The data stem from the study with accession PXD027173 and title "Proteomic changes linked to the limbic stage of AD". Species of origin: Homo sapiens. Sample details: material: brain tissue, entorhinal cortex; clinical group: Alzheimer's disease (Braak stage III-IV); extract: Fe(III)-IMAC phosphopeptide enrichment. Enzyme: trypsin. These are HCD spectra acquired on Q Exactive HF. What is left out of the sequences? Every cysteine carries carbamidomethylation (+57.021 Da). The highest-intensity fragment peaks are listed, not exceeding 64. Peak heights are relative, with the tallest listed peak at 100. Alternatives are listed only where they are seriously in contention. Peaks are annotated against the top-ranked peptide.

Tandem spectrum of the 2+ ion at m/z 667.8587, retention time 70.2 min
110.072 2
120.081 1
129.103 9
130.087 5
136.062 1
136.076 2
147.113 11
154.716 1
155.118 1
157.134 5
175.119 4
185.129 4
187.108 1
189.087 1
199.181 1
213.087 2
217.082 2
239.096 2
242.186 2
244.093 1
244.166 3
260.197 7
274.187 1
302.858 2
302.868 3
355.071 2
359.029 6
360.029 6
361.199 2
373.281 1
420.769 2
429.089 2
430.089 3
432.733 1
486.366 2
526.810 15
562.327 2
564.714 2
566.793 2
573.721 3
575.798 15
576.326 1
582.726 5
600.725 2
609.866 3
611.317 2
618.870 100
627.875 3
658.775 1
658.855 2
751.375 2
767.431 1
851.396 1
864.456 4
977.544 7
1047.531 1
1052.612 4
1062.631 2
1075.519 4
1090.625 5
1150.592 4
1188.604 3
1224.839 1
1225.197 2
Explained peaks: {"147.11": "y1+ +K", "260.20": "y2+ +L", "373.28": "y3+ +L", "486.37": "y4+ +L", "1150.59": "y9+", "575.80": "y9++", "611.32": "y10++ +A", "185.13": "b2+ +LA", "1075.52": "b9+", "1188.60": "b10+ +L", "129.10": "y1-H2O+", "130.09": "y1-NH3+", "242.19": "y2-H2O+", "420.77": "y7-H3PO4++", "1052.61": "y9-H3PO4+", "526.81": "y9-H3PO4++", "566.79": "y9-H2O++", "562.33": "y10-H3PO4++", "751.38": "b7-H3PO4+", "864.46": "b8-H3PO4+", "432.73": "b8-H3PO4++", "977.54": "b9-H3PO4+", "1090.63": "b10-H3PO4+", "157.13": "a2+", "1047.53": "a9+", "618.87": "precursor-H3PO4++", "658.86": "precursor-H2O++", "213.09": "internal PD"}
Best hit: LAPDRES[Phospho]LLLK, 99%
Calculated monoisotopic mass: 1333.7007 Da
Precursor mass error: +1.6 ppm
Explained intensity: 74%
Organism: Homo sapiens
Order not shown by the fragments: P3-S7